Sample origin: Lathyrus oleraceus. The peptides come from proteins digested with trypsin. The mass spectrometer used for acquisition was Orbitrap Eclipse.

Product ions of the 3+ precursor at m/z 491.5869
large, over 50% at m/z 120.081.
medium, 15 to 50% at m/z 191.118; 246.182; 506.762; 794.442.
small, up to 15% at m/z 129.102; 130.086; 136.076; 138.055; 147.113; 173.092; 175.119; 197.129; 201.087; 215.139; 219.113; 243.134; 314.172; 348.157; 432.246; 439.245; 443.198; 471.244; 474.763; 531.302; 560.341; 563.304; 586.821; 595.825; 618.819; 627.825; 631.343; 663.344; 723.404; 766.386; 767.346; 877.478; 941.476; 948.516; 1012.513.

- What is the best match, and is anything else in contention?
  FAELAM[Oxidation]AYKGEVK
How sure: confident

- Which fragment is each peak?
  - 120.081: imm(F)
- 129.102: y1-H2O
- 130.086: y1-NH3
- 136.076: imm(Y)
- 147.113: y1
- 173.092: int AE-CO
- 191.118: a2
- 201.087: int AE
- 215.139: int EL-CO
- 219.113: b2
- 243.134: int EL
- 246.182: y2
- 314.172: int AEL
- 348.157: b3
- 432.246: y4
- 439.245: y8-CH4SO²⁺
- 471.244: y8²⁺
- 474.763: y9-CH4SO²⁺
- 506.762: y9²⁺
- 531.302: y10-CH4SO²⁺
- 560.341: y5
- 563.304: y10²⁺
- 595.825: y11-CH4SO²⁺
- 618.819: y11-H2O²⁺
- 627.825: y11²⁺
- 631.343: y12-CH4SO²⁺
- 663.344: y12²⁺
- 723.404: y6
- 794.442: y7
- 877.478: y8-CH4SO
- 941.476: y8
- 948.516: y9-CH4SO
- 1012.513: y9

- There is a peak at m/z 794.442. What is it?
  m/z 794.442 is labelled y7, which refers to the last 7 residues (AYKGEVK), charge 1+.